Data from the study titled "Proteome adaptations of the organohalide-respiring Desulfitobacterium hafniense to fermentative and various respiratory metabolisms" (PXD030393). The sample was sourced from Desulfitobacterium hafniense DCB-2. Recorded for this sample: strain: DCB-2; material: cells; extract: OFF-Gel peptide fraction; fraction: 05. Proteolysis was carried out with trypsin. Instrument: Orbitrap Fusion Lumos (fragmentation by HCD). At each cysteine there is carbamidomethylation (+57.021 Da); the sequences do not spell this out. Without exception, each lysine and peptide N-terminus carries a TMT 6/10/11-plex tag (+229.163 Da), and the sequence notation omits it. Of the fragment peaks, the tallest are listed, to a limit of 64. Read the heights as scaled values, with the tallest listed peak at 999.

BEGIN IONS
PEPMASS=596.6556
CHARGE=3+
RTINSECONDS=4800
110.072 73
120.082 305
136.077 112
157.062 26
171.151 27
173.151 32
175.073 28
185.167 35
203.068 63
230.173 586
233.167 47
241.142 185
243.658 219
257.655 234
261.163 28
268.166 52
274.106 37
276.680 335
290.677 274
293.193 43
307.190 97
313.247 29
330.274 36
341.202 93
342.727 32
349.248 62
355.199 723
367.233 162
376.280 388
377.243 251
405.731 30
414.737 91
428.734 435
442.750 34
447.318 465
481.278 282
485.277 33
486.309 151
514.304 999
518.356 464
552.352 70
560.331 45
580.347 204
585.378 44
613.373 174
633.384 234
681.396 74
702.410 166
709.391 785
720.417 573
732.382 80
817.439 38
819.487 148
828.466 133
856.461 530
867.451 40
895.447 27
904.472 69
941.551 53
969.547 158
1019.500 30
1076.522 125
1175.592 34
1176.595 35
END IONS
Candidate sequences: {"FHVVGDSDKYY": "99%"}
Molecular formula: C78[13C]8H124N16[15N]2O23; Calculated monoisotopic mass: 1786.9296 Da; Matched intensity: 32%; Bond coverage: 8 of 10; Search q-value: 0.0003; Taxon: Desulfitobacterium hafniense; Termini: one end was not made by the enzyme
Annotation: 514.304 b2, 230.173 intact tag, 120.082 immonium F, 377.243 b1, 257.655 b2²⁺, 613.373 b3, 702.410 y3, 486.309 a2, 1076.522 y7, 136.077 immonium Y, 307.190 b3²⁺, 110.072 immonium H, 904.472 y5, 349.248 a1, 560.331 SDK internal, 585.378 a3, 817.439 y4, 1176.595 y8 isotope, 442.750 b6²⁺, 1175.592 y8, 1019.500 y6